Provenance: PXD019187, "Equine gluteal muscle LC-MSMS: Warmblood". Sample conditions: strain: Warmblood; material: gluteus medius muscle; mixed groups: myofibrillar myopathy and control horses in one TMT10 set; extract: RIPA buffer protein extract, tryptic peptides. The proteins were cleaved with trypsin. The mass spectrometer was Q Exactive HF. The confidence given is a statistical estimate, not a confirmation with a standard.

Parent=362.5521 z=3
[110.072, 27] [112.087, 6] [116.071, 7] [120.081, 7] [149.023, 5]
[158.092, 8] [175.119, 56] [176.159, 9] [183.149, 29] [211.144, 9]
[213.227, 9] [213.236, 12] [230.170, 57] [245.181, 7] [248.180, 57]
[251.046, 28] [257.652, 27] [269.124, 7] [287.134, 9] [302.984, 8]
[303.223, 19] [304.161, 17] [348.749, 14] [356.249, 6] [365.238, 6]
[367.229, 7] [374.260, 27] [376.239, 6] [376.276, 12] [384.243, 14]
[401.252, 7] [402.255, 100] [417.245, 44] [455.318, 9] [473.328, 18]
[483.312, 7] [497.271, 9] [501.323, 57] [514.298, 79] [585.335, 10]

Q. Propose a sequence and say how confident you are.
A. [TMT6plex]-TAVAPIER, probability 99%

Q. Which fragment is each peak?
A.
112.09: imm R-NH3
158.09: y1-NH3
175.12: y1
183.15: internal-PI-CO
211.14: internal-PI
230.17: intact tag
257.65: y4++
287.13: y2-NH3
303.22: a1
304.16: y2
374.26: a2
384.24: b2-H2O
402.26: b2
417.25: y3
473.33: a3
483.31: b3-H2O
497.27: y4-NH3
501.32: b3
514.30: y4
585.34: y5